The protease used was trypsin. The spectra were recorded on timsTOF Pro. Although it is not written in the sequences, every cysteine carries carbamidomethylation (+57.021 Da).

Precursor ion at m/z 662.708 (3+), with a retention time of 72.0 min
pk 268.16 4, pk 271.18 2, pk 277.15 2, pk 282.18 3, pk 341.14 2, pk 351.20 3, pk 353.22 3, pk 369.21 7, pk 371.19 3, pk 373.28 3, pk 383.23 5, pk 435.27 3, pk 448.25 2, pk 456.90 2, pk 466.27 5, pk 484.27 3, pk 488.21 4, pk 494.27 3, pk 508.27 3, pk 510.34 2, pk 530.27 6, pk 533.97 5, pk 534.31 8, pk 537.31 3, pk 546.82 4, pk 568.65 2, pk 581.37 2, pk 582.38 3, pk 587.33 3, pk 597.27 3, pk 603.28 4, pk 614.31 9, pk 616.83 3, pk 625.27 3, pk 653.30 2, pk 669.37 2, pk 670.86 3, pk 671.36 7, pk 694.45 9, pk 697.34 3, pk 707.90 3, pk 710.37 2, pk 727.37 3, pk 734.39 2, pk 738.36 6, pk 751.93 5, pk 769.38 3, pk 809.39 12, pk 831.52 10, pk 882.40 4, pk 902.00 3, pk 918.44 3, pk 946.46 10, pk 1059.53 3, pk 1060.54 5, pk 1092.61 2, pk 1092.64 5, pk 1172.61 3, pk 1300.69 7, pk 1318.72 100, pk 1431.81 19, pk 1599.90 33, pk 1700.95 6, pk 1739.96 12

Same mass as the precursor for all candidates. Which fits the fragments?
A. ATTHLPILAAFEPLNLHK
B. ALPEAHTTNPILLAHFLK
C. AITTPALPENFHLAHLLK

C

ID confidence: 99%
Fragment ions: {"1318.72": "y11", "1599.90": "y14", "1431.81": "y12", "831.52": "y7", "694.45": "y6", "369.21": "b4-H2O", "1700.95": "y15", "738.36": "internal-PENFHL", "466.27": "b5-H2O", "751.93": "y13++", "1092.64": "y9", "546.82": "y9++", "488.21": "internal-PENF", "268.16": "b3-H2O", "625.27": "internal-PENFH", "508.27": "internal-PALPE", "707.90": "y12-NH3++", "282.18": "internal-PAL", "435.27": "internal-LAHL", "484.27": "b5", "537.31": "b6-H2O", "373.28": "y3", "581.37": "y5", "510.34": "y4"}